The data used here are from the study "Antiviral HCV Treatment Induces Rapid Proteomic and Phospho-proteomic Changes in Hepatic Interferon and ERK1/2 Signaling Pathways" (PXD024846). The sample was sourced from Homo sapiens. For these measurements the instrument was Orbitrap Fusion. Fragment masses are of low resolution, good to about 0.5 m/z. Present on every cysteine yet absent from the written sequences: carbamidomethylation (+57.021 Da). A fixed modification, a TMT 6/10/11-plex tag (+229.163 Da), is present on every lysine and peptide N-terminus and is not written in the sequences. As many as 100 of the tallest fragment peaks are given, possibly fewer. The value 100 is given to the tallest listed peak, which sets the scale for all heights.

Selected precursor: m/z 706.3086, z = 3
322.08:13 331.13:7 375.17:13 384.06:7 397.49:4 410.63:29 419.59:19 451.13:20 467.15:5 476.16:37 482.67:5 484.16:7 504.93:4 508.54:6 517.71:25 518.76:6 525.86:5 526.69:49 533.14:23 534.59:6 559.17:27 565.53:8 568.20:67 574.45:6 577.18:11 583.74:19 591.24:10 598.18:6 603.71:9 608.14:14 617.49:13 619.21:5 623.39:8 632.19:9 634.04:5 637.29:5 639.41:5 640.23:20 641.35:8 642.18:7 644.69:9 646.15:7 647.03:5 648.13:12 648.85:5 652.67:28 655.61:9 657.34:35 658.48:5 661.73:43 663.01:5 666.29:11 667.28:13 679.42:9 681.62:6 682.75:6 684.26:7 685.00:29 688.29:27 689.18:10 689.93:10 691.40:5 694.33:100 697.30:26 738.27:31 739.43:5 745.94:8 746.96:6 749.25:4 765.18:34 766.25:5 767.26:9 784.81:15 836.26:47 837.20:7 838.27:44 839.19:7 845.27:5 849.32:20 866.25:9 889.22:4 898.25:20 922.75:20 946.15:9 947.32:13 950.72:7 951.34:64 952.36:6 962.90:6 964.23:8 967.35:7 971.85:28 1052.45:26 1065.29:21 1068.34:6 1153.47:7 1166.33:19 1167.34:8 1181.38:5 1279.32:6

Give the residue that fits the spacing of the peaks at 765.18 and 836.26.
Between the peaks lies a gap of 71.08, matching alanine (A), for which the residue mass is 71.04.

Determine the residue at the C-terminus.
R = arginine.

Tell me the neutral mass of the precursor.
2115.904 Da. Working: subtract the proton mass 1.00728 from the m/z, then multiply by 3.

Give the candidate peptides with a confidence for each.
1) DSSM(ox)TAITTQAS(ph)M(ox)EFR (confidence 99%)

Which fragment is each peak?
568.20 is b(9)-H2O++; 951.34 is b(7); 526.69 is b(8)++; 836.26 is y(6); 838.27 is b(6); 476.16 is b(7)++; 765.18 is y(5); 738.27 is y(6)-H3PO4; 971.85 is b(15)++; 1052.45 is b(8); 517.71 is b(8)-H2O++; 533.14 is y(8)++; 1065.29 is y(8); 922.75 is b(15)-H3PO4++; 640.23 is y(10)++; 451.13 is y(3); 898.25 is b(14)++; 849.32 is b(14)-H3PO4++; 1166.33 is y(9); 583.74 is y(9)++; 784.81 is b(13)-H3PO4++; 322.08 is y(2); 648.13 is b(4)-H2O; 666.29 is b(4); 577.18 is b(9)++; 591.24 is y(10)-H3PO4++; 866.25 is y(7)-H3PO4; 767.26 is b(5); 964.23 is y(7); 1167.34 is y(9) 13C; 1153.47 is b(9); 484.16 is y(8)-H3PO4++; 837.20 is y(6) 13C; 967.35 is y(8)-H3PO4; 839.19 is b(6) 13C; 1068.34 is y(9)-H3PO4; 598.18 is y(4); 952.36 is b(7) 13C; 739.43 is y(6)-H3PO4 13C; 1181.38 is y(10)-H3PO4; 766.25 is y(5) 13C; 482.67 is y(7)++; 749.25 is b(5)-H2O

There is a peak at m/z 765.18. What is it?
The signal at m/z 765.18 is annotated y(5): the last 5 residues (SMEFR), charge 1+.